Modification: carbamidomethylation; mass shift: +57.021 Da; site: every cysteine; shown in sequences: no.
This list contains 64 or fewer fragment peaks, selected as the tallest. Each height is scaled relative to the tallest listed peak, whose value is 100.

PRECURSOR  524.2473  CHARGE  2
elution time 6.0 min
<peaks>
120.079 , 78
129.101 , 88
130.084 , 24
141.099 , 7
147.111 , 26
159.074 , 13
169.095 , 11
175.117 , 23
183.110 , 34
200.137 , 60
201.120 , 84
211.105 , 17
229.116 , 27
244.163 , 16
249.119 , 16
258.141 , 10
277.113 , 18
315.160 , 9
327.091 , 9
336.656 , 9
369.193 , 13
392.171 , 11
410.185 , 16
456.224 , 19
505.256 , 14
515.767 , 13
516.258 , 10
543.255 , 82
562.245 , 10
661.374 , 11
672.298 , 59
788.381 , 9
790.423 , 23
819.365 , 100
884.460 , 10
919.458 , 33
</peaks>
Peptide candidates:
- EVFESSHGR (0.99)
Formula: C44H66N14O16; Precursor mass error: +1.8 ppm; Intensity explained: 55%; Bonds covered: 6 of 8; Protein's organism: Arabidopsis thaliana; Neutral mass: 1046.480 Da; Stretches of unproven order: E1-V2, H7-G8
Assignments:
120.079 immonium F
175.117 y1
201.120 a2
211.105 b2-H2O
229.116 b2
249.119 internal FE-CO
277.113 internal FE
336.656 y6^2
369.193 y3
410.185 y7^2
456.224 y4
543.255 y5
672.298 y6
819.365 y7

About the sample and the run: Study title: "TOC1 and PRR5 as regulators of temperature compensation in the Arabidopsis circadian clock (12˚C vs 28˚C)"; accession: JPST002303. Sample organism: Arabidopsis thaliana. The protein sample was treated with trypsin for digestion. Instrument = Orbitrap Exploris 480; fragmentation = HCD.